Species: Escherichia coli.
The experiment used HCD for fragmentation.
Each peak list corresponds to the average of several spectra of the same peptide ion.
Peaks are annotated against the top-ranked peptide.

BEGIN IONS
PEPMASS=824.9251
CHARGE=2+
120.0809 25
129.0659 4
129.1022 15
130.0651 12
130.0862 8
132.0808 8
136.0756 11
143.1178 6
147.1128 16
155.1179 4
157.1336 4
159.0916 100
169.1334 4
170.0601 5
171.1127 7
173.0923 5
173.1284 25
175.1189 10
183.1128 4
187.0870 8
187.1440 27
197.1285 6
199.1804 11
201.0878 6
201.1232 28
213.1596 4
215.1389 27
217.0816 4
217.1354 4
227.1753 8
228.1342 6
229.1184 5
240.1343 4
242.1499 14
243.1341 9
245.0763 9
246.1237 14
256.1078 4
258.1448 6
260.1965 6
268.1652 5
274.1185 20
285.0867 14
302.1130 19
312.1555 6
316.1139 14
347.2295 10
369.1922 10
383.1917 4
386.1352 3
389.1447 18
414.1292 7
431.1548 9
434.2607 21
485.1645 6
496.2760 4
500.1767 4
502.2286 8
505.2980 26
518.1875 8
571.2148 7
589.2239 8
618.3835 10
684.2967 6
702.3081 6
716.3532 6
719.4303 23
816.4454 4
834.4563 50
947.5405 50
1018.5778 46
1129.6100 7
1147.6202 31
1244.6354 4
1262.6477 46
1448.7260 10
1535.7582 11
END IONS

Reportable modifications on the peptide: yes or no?
Modifications to report: none.

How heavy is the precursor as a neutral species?
It comes to 1647.836 Da, via (m/z − 1.00728) × 2.

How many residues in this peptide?
Length: 15 residues.

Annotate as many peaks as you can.
147.1128 y1, 260.1965 y2, 347.2295 y3, 434.2607 y4, 505.2980 y5, 618.3835 y6, 719.4303 y7, 834.4563 y8, 947.5405 y9, 1018.5778 y10, 1147.6202 y11, 1262.6477 y12, 1448.7260 y13, 1535.7582 y14, 201.1232 b2, 502.2286 b4, 702.3081 b6, 129.1022 y1-H2O, 130.0862 y1-NH3, 816.4454 y8-H2O, 1129.6100 y11-H2O, 1244.6354 y12-H2O, 716.3532 y13-NH3(2+), 183.1128 b2-H2O, 369.1922 b3-H2O, 684.2967 b6-H2O, 173.1284 a2, 173.0923 EA-CO internal, 187.1440 TI-CO internal, 197.1285 TI-H2O internal, 201.0878 EA internal, 215.1389 TI internal, 217.0816 DT internal, 229.1184 LD internal, 245.0763 DE internal, 246.1237 SW-CO internal, 256.1078 SW-H2O internal, 274.1185 SW internal, 302.1130 WD internal, 316.1139 DEA internal, 389.1447 SWD internal, 431.1548 WDE internal, 518.1875 SWDE internal, 159.0916 W immonium

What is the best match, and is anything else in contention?
- ISWDEALDTIASSLK (very strong)